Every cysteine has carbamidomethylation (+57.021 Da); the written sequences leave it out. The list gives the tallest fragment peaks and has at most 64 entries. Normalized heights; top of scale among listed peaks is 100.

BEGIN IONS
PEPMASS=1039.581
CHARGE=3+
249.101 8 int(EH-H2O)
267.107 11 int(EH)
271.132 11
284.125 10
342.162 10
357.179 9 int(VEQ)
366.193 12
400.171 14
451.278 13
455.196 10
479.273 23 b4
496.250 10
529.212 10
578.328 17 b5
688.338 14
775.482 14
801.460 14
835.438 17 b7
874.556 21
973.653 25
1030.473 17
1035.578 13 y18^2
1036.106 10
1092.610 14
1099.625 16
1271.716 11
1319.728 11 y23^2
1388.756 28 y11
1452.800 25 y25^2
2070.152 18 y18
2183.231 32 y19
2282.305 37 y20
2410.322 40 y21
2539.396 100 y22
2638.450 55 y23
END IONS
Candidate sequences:
1) VIEHVEQVLAIELLAACQGIEFLRPLR: 90%
Calculated monoisotopic mass: 3115.7216 Da
Bond coverage: 8 of 26
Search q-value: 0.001
Protein: Histidine ammonia-lyase (HAL, A0A671U271)
Residues: 575-601
Measured neutral mass: 3115.721 Da
Stretches of unproven order: V1-I2, E3-H4, A10-A16, C17-R27

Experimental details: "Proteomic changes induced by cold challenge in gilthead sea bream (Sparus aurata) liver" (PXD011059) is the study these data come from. The sample derives from Sparus aurata. The study examines how liver protein abundance in juvenile gilthead sea bream changes when water temperature drops, mimicking winter conditions. Fish in recirculating aquaculture tanks were cooled from 18 °C to 11 °C over 4 weeks, then held at 11 °C for 4 more weeks. Livers were sampled at the start (t0), end of cooling (t1) and end of cold maintenance (t2), pooled in three pools of three fish per time point, and analysed by label-free shotgun proteomics with two technical replicates. Sample details: material: liver (pool of three fish); time: t1 (end of 4-week cooling to 11 °C); medium: experimental feed formulation; setting: recirculating aquaculture system tanks; extract: urea/thiourea/CHAPS protein extract, filter-aided tryptic digest. Proteins were digested with trypsin. The mass spectrometer was Q-Tof Ultima.